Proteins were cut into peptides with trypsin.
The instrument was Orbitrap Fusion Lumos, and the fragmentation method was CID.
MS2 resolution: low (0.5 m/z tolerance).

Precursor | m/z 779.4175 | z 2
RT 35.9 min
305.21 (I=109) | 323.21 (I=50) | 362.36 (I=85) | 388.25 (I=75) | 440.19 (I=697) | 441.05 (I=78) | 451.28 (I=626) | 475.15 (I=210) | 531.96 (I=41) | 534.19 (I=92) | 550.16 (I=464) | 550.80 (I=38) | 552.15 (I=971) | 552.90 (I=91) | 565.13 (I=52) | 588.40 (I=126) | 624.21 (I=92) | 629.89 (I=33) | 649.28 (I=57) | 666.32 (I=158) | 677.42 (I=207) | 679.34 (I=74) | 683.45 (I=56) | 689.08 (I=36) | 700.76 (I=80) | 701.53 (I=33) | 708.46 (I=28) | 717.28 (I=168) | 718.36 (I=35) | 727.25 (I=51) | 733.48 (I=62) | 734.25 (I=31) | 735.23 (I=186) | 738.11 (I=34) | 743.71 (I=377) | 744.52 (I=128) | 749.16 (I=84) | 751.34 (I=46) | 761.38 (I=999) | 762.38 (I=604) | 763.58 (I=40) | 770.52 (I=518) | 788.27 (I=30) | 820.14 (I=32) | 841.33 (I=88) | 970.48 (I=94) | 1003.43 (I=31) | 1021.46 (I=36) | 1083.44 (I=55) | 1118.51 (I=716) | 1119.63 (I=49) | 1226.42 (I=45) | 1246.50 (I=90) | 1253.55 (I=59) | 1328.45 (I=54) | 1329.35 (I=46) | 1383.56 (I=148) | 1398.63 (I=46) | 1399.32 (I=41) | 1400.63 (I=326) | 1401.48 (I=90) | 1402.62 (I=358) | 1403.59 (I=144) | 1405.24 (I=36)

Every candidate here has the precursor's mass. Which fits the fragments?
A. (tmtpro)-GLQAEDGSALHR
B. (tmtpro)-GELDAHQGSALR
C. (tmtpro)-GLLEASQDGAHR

Which one? C, (tmtpro)-GLLEASQDGAHR. The b and y ion matches total 5 for A, 3 for B and 15 for C.

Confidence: 0.99
Explained peaks:
1118.51,b8
440.19,y4
770.52,prec-H2O 2+
475.15,b2
717.28,b4
666.32,y6-NH3
1383.56,b11
588.40,b3
970.48,y9
1246.50,b10
841.33,y8
362.36,b1
441.05,y4 M+1
1083.44,y10
1119.63,b8 M+1
718.36,b4 M+1
1003.43,b7
788.27,b5